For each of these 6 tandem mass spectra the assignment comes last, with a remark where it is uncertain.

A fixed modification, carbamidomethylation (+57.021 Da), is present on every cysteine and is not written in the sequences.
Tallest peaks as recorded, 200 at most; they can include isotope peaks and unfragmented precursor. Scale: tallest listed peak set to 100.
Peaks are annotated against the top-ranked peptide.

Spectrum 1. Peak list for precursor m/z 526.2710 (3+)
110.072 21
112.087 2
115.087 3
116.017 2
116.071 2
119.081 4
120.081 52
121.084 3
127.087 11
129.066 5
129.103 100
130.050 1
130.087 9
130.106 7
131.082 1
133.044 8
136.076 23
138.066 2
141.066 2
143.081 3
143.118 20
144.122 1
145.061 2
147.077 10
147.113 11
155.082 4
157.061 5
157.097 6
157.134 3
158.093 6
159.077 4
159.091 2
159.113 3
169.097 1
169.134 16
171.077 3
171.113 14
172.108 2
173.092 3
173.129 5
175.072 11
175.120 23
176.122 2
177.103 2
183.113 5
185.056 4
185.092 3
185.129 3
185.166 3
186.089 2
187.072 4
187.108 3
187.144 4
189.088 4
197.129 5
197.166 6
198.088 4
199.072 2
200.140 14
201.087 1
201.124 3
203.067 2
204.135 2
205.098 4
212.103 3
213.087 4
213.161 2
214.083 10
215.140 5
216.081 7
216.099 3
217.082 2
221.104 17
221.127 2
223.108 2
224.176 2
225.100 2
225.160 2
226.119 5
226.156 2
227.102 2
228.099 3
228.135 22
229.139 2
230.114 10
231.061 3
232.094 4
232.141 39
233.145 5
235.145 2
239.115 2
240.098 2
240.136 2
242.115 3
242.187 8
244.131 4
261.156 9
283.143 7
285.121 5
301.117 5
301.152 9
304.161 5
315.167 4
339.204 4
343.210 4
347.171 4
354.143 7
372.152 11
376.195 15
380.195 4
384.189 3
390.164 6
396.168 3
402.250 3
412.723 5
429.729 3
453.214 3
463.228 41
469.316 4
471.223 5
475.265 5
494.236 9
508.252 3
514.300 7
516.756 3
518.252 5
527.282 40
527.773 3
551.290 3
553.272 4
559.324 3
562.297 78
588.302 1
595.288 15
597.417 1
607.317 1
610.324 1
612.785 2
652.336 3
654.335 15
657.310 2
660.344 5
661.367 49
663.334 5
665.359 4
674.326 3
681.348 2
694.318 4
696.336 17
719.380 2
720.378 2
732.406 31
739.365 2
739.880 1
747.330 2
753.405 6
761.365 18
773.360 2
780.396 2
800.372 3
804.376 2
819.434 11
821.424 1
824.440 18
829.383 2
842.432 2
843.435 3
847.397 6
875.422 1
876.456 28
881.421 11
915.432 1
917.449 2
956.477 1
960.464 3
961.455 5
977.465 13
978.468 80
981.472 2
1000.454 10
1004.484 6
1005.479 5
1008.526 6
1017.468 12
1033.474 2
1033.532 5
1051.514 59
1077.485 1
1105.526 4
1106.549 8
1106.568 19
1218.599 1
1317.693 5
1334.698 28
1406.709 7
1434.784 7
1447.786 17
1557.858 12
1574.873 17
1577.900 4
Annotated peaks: imm. H 110.07 | y1-H2O 129.10 | y1-NH3 130.09 | y1-H2O 13C 130.11 | y2++ 131.08 | imm. Y 136.08 | a2 143.12 | a2 13C 144.12 | y1 147.11 | b2 171.11 | b3-H2O 240.14 | y2-NH3 244.13 | y2 261.16 | y9-NH3++ 494.24 | y10++ 553.27 | b7 660.34 | y6 665.36 | y14++ 739.37 | y7 780.40 | y8 917.45 | y9 1004.48 | y9 13C 1005.48 | y10 1105.53 | y11 1218.60 | y13 1406.71
Top hit: VASTITSHDAGYINK, uncertain, 45%

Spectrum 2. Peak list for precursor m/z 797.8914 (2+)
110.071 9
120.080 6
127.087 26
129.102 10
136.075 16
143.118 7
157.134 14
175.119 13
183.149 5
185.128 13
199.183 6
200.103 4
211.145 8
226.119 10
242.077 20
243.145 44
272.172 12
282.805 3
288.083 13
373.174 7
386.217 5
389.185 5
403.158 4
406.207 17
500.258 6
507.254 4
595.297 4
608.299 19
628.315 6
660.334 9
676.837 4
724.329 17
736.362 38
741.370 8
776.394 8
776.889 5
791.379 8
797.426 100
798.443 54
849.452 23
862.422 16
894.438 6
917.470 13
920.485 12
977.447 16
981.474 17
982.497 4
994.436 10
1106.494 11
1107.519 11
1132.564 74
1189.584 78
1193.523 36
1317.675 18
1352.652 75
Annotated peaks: imm. Y 136.08 | int. AI-CO 157.13 | y1 175.12 | int. AI 185.13 | b2-NH3 226.12 | b2 243.15 | b3-NH3 389.19 | b3 406.21 | y5 507.25 | b11++ 595.30 | y6 608.30 | y13++ 676.84 | y7 736.36 | y8 849.45 | y9 920.49 | y11 1132.56 | b11 1189.58 | y13 1352.65
Top hit: AK[+43.0058]YGPDAIQTTGSSR, probable, 85%; alternatively [+43.0058]-AKYGPDAIQTTGSSR, outside chance, 5%
These differ only in where the modification sits.
Monoisotopic mass: 1593.7747 Da
Matched intensity: 47%
Cleavages seen: 10 of 14

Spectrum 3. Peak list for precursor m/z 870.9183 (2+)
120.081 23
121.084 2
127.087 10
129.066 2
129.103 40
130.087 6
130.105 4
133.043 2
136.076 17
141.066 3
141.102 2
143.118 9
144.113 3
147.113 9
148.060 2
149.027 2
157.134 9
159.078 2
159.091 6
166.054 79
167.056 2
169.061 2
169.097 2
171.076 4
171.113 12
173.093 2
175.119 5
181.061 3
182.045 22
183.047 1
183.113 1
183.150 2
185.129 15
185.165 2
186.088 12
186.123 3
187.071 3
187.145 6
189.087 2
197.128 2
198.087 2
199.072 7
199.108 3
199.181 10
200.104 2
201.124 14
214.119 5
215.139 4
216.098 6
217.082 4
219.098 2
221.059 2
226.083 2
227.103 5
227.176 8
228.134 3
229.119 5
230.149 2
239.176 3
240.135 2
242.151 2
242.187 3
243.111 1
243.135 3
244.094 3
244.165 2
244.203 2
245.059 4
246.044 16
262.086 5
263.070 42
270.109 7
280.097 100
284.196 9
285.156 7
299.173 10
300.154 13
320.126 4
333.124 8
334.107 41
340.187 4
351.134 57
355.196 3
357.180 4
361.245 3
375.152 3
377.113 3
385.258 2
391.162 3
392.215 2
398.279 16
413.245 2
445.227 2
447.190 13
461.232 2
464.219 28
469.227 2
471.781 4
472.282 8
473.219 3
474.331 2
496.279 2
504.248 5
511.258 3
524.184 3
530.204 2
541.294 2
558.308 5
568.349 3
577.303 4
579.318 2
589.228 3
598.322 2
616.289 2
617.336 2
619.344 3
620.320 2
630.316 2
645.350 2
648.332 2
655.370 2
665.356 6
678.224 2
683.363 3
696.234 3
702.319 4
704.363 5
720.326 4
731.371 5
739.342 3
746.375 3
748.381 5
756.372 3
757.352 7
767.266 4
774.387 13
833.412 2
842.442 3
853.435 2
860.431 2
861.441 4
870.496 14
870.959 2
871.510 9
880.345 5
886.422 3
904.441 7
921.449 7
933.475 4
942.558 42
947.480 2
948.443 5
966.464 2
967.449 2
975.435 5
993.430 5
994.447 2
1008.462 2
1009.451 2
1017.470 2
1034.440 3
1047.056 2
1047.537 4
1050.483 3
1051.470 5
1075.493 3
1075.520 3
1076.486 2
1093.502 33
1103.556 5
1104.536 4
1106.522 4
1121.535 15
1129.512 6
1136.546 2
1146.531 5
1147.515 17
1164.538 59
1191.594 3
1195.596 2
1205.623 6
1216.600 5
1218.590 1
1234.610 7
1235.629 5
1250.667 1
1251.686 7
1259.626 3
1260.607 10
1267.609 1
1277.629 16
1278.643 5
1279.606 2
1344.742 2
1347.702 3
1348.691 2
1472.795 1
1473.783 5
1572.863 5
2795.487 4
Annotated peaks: imm. F 120.08 | imm. F 13C 121.08 | imm. C(cam) 133.04 | int. AI-CO 157.13 | int. DA-CO 159.08 | y1 166.05 | y1 13C 167.06 | int. AI 185.13 | int. AN 186.09 | int. DA 187.07 | int. SE-CO 189.09 | int. SE-H2O 199.07 | a2 199.18 | y2-CH4SO 216.10 | int. SE 217.08 | b2 227.18 | int. GDA 244.09 | y2-H2O 262.09 | y2-NH3 263.07 | y2 280.10 | int. IAN 299.17 | int. DAI 300.15 | int. FGD 320.13 | y3-H2O 333.12 | y3-NH3 334.11 | y3 351.13 | int. GDAI 357.18 | int. CSE 377.11 | int. FGDA 391.16 | b3 398.28 | int. LK[+43.0058]C 445.23 | y4-NH3 447.19 | b7++ 461.23 | y4 464.22 | int. CSEF 524.18 | b4 558.31 | y5 577.30 | b11-H2O++ 630.32 | b13++ 731.37 | b6-H2O 756.37 | b6-NH3 757.35 | b6 774.39 | b7 921.45 | y9 967.45 | b9-H2O 1075.49 | b9-H2O 13C 1076.49 | b9 1093.50 | a10 1136.55 | b10-H2O 1146.53 | b10-NH3 1147.52 | b10 1164.54 | b11-NH3 1260.61 | b11 1277.63 | b11 13C 1278.64
Top hit: LLK[+43.0058]CSEFGDAIIANM[+15.9949], probable, 90%
Monoisotopic mass: 1739.8222 Da
Matched intensity: 53%
Cleavages seen: 11 of 14

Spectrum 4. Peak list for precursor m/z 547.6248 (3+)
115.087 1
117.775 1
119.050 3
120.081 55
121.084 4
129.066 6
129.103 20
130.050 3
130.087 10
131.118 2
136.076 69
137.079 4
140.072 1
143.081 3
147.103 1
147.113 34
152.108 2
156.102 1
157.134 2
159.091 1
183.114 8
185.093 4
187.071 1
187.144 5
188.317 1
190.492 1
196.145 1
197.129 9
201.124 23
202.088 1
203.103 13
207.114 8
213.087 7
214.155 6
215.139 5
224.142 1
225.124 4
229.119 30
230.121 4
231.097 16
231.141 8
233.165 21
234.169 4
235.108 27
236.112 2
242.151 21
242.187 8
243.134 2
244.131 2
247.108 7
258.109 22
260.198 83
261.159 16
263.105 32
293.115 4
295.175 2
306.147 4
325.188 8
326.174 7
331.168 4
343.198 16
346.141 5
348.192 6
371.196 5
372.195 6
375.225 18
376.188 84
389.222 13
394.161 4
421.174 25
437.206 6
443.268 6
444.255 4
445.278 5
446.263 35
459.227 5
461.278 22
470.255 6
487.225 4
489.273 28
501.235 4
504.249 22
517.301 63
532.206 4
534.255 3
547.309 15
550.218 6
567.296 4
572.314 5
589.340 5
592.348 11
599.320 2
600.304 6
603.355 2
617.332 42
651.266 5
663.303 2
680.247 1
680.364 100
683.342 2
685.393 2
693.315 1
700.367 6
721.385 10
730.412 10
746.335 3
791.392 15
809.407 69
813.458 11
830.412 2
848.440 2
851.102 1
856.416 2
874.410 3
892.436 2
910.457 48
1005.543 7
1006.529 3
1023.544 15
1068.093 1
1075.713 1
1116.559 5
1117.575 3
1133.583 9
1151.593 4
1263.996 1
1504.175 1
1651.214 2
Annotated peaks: int. AA-CO 115.09 | imm. F 120.08 | imm. F 13C 121.08 | y1-H2O 129.10 | y1-NH3 130.09 | imm. Y 136.08 | imm. Y 13C 137.08 | int. AA 143.08 | y1 147.11 | int. AD 187.07 | int. LT-CO 187.14 | int. LT-H2O 197.13 | a2 201.12 | int. TE-CO 203.10 | int. YA-CO 207.11 | int. TE-H2O 213.09 | int. IQ-CO 214.16 | int. LT 215.14 | b2 229.12 | b2 13C 230.12 | int. TE 231.10 | int. FI-CO 233.17 | int. FI-CO 13C 234.17 | int. YA 235.11 | int. YA 13C 236.11 | int. IQ 242.15 | y2-H2O 242.19 | int. AAD 258.11 | y2 260.20 | int. FI 261.16 | int. DF 263.11 | int. EY 293.12 | int. YAA 306.15 | int. QLT-H2O 325.19 | int. QLT 343.20 | a3 348.19 | int. AADI 371.20 | y3 375.23 | b3 376.19 | int. FIQ 389.22 | int. TEY 394.16 | int. YAAD 421.17 | y4 446.26 | a4 461.28 | b4 489.27 | int. DFIQ 504.25 | y5 517.30 | y10-H2O++ 567.30 | a5 589.34 | b5-H2O 599.32 | b5-NH3 600.30 | b5 617.33 | y6 680.36 | b6 730.41 | y7-H2O 791.39 | y7 809.41 | b7-H2O 813.46 | y8 910.46 | y9 1023.54 | y10-H2O 1133.58 | y10 1151.59
Top hit: IDFIQLTEYAADIK as its M+1 isotope, uncertain, 50%; alternatively LDFIQLTEYAADIK as its M+1 isotope, uncertain, 50%
Leucine and isoleucine cannot be told apart here.

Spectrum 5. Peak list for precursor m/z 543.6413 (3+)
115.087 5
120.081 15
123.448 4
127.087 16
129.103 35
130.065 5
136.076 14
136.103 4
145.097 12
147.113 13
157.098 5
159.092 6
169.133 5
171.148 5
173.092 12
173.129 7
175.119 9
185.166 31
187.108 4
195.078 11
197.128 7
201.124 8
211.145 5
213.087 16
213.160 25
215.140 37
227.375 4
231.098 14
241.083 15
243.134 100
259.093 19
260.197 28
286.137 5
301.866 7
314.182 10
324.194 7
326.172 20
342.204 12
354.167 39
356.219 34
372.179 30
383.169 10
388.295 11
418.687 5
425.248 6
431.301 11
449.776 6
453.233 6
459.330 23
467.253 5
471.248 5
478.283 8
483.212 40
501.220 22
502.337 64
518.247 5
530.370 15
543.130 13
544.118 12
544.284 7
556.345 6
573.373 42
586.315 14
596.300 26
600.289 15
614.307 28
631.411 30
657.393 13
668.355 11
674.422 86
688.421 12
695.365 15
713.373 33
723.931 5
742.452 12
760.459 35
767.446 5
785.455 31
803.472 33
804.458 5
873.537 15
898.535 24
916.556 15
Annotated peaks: y1-H2O 129.10 | int. TA-CO 145.10 | y1 147.11 | int. TA 173.09 | int. LV-CO 185.17 | int. LV 213.16 | int. EL-CO 215.14 | a2 231.10 | b2-H2O 241.08 | int. EL 243.13 | b2 259.09 | y2 260.20 | int. AAK[+43.0058] 314.18 | int. ELV-H2O 324.19 | int. ELV 342.20 | b3-H2O 354.17 | int. LEL 356.22 | b3 372.18 | y3 431.30 | y8-H2O++ 449.78 | b4-H2O 483.21 | b4 501.22 | y4 502.34 | y5-NH3 556.35 | y5 573.37 | b5-H2O 596.30 | b5 614.31 | y6-NH3 657.39 | y6 674.42 | b6-H2O 695.37 | b6 713.37 | y7-H2O 785.46 | y7 803.47 | y8-H2O 898.54 | y8 916.56
Top hit: EELELVLETAAK[+43.0058]LK, probable, 90%
Monoisotopic mass: 1627.9033 Da
Matched intensity: 67%
Cleavages seen: 12 of 13

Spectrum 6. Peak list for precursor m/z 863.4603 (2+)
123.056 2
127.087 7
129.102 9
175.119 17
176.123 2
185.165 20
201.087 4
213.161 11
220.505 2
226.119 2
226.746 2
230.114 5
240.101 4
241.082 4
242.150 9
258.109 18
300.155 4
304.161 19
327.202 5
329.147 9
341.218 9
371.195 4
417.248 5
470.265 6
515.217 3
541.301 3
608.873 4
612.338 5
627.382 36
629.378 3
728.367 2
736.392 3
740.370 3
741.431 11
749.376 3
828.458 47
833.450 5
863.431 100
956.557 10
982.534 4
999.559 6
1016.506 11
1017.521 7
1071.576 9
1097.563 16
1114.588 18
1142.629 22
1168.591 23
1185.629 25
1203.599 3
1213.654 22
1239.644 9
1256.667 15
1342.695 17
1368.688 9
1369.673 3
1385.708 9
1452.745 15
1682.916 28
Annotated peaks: y1 175.12 | y1 13C 176.12 | a2 185.17 | int. EA 201.09 | b2 213.16 | int. QE-CO 230.11 | int. QE-H2O 240.10 | int. LQ 242.15 | int. QE 258.11 | y2 304.16 | int. QEA 329.15 | b3 341.22 | int. LQE 371.20 | y3 417.25 | b4 470.27 | b5 541.30 | b6 612.34 | y5 627.38 | y6 741.43 | y7 828.46 | y8-NH3 982.53 | y8 999.56 | y9-NH3 1097.56 | y9 1114.59 | y10-NH3 1168.59 | y10 1185.63 | y11-NH3 1239.64 | y11 1256.67 | y12-NH3 1368.69 | y12 1385.71
Top hit: VLQEAADK[+43.0058]SNPLIER, probable, 90%
Monoisotopic mass: 1724.9057 Da
Matched intensity: 55%
Cleavages seen: 12 of 14

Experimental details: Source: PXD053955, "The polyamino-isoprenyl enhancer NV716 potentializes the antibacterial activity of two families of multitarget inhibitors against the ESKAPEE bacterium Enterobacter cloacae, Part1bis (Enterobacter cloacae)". Sample organism: Enterobacter cloacae. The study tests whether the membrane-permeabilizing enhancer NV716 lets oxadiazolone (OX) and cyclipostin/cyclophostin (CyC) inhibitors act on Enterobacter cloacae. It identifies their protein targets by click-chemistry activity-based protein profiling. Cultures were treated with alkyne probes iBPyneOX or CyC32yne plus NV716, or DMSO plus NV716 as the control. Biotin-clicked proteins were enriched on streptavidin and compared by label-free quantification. Protease used: trypsin. Spectrometer: Q Exactive Plus. The software merged each recognised isotope cluster into one peak at charge 1.